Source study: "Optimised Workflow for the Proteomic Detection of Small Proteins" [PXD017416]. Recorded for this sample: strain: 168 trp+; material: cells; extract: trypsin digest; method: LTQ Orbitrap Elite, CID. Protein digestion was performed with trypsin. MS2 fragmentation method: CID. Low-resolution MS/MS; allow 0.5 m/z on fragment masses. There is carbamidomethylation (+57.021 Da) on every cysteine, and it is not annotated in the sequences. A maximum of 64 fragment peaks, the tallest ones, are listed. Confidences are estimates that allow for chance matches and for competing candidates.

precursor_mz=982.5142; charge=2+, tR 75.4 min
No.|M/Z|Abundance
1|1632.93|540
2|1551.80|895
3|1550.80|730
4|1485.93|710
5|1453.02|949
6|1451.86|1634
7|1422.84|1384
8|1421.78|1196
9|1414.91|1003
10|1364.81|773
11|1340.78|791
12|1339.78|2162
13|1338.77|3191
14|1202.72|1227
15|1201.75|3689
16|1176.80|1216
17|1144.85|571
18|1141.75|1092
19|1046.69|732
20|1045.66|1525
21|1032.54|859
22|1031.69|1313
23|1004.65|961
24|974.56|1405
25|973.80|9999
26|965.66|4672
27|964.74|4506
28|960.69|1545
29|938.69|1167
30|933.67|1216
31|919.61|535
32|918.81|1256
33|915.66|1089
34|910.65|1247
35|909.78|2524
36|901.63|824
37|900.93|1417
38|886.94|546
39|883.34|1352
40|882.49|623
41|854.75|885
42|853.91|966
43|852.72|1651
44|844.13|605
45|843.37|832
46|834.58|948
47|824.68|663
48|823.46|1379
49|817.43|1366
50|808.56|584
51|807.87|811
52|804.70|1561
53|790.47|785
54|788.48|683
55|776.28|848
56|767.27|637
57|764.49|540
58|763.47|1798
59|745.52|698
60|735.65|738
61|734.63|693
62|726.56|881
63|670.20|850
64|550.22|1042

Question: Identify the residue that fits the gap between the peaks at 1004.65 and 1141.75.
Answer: For a gap of 137.10, the match is histidine (H), with residue mass 137.06.

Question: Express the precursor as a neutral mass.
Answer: (m/z − 1.00728) × 2 = 1963.014 Da.

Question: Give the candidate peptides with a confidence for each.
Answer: EQVGVIHGIAHCIAFANK
Probability correct: 0.99

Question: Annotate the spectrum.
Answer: y12++ (670.20), y13++ (726.56), a7+ (735.65), b7-H2O+ (745.52), b7+ (763.47), b7+ isotope (764.49), y14++ (776.28), y15++ (804.70), y7+ (823.46), b16++ (852.72), b9-H2O+ (915.66), b9+ (933.67), y8+ (960.69), p-H2O++ (973.80), b10+ (1004.65), y9+ (1031.69), y9+ isotope (1032.54), b11+ (1141.75), y10+ (1144.85), y11+ (1201.75), y11+ isotope (1202.72), y12+ (1338.77), y12+ isotope (1339.78), b13+ (1414.91), y13+ (1451.86), y13+ isotope (1453.02), b14+ (1485.93), y14+ (1550.80), b15+ (1632.93)